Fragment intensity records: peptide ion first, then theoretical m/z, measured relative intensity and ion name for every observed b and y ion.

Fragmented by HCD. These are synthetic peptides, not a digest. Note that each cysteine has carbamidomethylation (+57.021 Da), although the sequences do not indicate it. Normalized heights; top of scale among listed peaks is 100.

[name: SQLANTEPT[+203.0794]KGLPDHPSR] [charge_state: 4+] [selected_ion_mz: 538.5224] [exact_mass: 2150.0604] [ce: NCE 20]
216.10 56.0 b2; 248.63 2.0 y4^2; 329.18 14.0 b3; 354.67 3.0 y6^2; 359.20 2.0 y3; 400.22 4.0 b4
469.91 4.0 y11^3; 496.26 2.0 y4; 512.93 1.0 y12^3; 514.26 1.0 b5; 546.61 2.0 y13^3; 584.62 10.0 y14^3
608.30 40.0 y15^3; 615.31 2.0 b6; 646.00 100.0 y16^3; 704.36 5.0 y11^2; 708.34 5.0 y6; 876.43 1.0 y14^2
$$$$

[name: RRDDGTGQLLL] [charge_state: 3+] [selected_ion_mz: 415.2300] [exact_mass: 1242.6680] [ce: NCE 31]
132.10 11.0 y1; 214.62 1.0 b3^2; 245.19 3.0 y2; 272.14 10.0 b4^2; 313.21 1.0 b2; 351.17 1.0 b6^2
379.68 11.0 b7^2; 428.24 1.0 b3; 443.71 100.0 b8^2; 500.25 22.0 b9^2; 543.26 2.0 b4; 556.79 3.0 b10^2
758.35 2.0 b7; 886.41 5.0 b8
$$$$

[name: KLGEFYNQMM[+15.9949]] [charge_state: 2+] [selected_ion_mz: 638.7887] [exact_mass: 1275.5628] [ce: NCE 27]
166.05 100.0 y1; 242.19 4.0 b2; 297.09 52.0 y2; 299.21 2.0 b3; 425.15 5.0 y3; 426.72 7.0 b7^2
428.25 10.0 b4; 490.75 10.0 b8^2; 539.20 9.0 y4; 556.27 2.0 b9^2; 575.32 14.0 b5; 702.26 3.0 y5
738.38 21.0 b6; 849.33 3.0 y6; 852.43 19.0 b7; 980.48 48.0 b8; 1111.52 44.0 b9
$$$$

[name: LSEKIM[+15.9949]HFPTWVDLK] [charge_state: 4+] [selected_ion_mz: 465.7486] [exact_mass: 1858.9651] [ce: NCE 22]
147.11 7.0 y1; 201.12 6.0 b2; 237.65 6.0 y4^2; 260.20 52.0 y2; 330.69 3.0 y5^2; 367.19 2.0 b9^3
375.22 22.0 y3; 400.87 15.0 b10^3; 428.22 8.0 b7^2; 429.74 11.0 y7^2; 462.90 13.0 b11^3; 474.29 40.0 y4
501.76 21.0 b8^2; 534.27 8.0 b13^3; 550.28 6.0 b9^2; 553.96 11.0 y13^3; 582.97 100.0 y14^3; 600.81 38.0 b10^2
660.37 30.0 y5; 693.85 32.0 b11^2; 743.38 3.0 b12^2; 761.42 6.0 y6; 800.90 6.0 b13^2; 858.47 11.0 y7
$$$$

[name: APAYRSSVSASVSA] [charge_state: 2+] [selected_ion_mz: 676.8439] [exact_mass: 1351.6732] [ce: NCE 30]
177.09 100.0 y2; 240.13 27.1 b3; 363.19 8.6 y4; 416.72 16.1 b8^2; 460.24 18.5 b9^2; 495.75 40.7 b10^2
521.26 12.3 y6; 539.27 27.1 b11^2; 559.30 9.9 b5; 588.80 22.2 b12^2; 632.32 18.5 b13^2; 832.43 34.6 b8
919.46 16.1 b9; 990.50 40.7 b10; 1077.53 58.0 b11; 1176.60 61.7 b12; 1184.59 9.9 y12
$$$$

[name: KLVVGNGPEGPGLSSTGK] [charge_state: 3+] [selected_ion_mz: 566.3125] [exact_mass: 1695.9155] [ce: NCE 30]
147.11 20.0 y1; 204.13 10.0 y2; 305.18 10.0 y3; 325.18 6.0 y7^2; 334.71 5.0 b7^2; 373.71 75.0 y8^2
383.23 7.0 b8^2; 392.21 12.0 y4; 402.22 20.0 y9^2; 447.76 9.0 b9^2; 479.25 47.0 y5; 515.26 32.0 y11^2
592.33 20.0 y6; 611.39 15.0 b6; 649.35 48.0 y7; 668.41 100.0 b7; 728.38 7.0 y16^2; 746.40 95.0 y8
747.40 31.0 b16^2; 803.43 83.0 y9; 894.50 19.0 b9; 932.47 15.0 y10; 951.53 25.0 b10
$$$$

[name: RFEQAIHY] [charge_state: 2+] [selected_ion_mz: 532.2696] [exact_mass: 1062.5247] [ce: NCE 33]
182.08 3.0 y1; 281.14 3.0 b4^2; 304.18 1.0 b2; 316.66 4.0 b5^2; 319.14 58.0 y2; 432.22 2.0 y3
433.22 7.0 b3; 441.73 23.0 b7^2; 561.28 11.0 b4; 631.32 2.0 y5; 632.32 49.0 b5; 745.40 100.0 b6
882.46 3.0 b7
$$$$

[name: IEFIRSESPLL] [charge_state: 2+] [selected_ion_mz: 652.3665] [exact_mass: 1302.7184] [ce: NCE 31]
132.10 23.0 y1; 243.13 77.0 b2; 245.19 10.0 y2; 342.24 44.0 y3; 390.20 13.0 b3; 429.27 8.0 y4
438.23 4.0 b7^2; 481.75 17.0 b8^2; 530.28 26.0 b9^2; 586.82 3.0 b10^2; 659.39 7.0 b5; 746.42 2.0 b6
801.45 13.0 y7; 875.46 22.0 b7; 914.53 13.0 y8; 962.49 100.0 b8; 1059.55 7.0 b9; 1061.60 52.0 y9
1172.63 28.0 b10; 1190.64 13.0 y10
$$$$

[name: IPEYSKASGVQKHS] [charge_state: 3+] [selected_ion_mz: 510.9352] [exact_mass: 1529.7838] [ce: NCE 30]
106.05 7.3 y1; 211.14 7.3 b2; 243.11 24.4 y2; 371.20 4.9 y3; 371.70 4.9 y7^2; 407.21 2.4 y8^2
467.24 29.3 b9^2; 471.26 2.4 y9^2; 499.26 4.9 y4; 514.78 9.8 y10^2; 596.31 34.2 y11^2; 655.35 4.9 y6
660.83 39.0 y12^2; 709.36 100.0 y13^2; 742.38 7.3 y7; 813.42 7.3 y8
$$$$

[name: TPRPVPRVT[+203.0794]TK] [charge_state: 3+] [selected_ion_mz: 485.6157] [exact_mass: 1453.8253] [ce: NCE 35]
147.11 48.0 y1; 199.11 23.0 b2; 248.16 42.0 y2; 355.21 100.0 b3; 402.75 47.0 b7^2; 452.28 8.0 b8^2
551.33 43.0 b5
$$$$

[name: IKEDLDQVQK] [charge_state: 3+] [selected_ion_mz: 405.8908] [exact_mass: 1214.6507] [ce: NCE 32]
147.11 80.7 y1; 187.62 3.2 y3^2; 242.19 32.3 b2; 243.63 35.5 b4^2; 275.17 64.5 y2; 300.17 1.6 b5^2
357.69 12.9 b6^2; 371.23 19.4 b3; 374.24 74.2 y3; 421.72 1.6 b7^2; 423.22 4.8 y7^2; 486.26 100.0 b4
502.30 30.6 y4; 535.28 21.0 b9^2; 551.79 14.5 y9^2; 599.34 16.1 b5; 617.33 35.5 y5; 714.37 12.9 b6
730.41 3.2 y6; 842.43 6.5 b7; 845.44 6.5 y7; 974.48 4.8 y8
$$$$

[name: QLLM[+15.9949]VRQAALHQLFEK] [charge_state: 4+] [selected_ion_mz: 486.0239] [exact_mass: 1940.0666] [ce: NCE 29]
147.11 28.0 y1; 242.15 9.0 b2; 276.16 7.0 y2; 332.69 2.0 y5^2; 401.22 24.0 y6^2; 423.22 12.0 y3
426.58 8.0 b11^3; 447.59 18.0 y11^3; 457.76 16.0 y7^2; 480.61 54.0 y12^3; 493.28 4.0 y8^2; 528.80 5.0 y9^2
529.62 76.0 y13^3; 536.31 18.0 y4; 567.32 100.0 y14^3; 592.82 2.0 y10^2; 598.99 5.0 b15^3; 601.34 2.0 b5
605.01 13.0 y15^3; 639.36 8.0 b11^2; 664.37 23.0 y5; 670.88 2.0 y11^2; 720.41 3.0 y12^2; 793.93 3.0 y13^2
801.43 13.0 y6; 914.51 4.0 y7
$$$$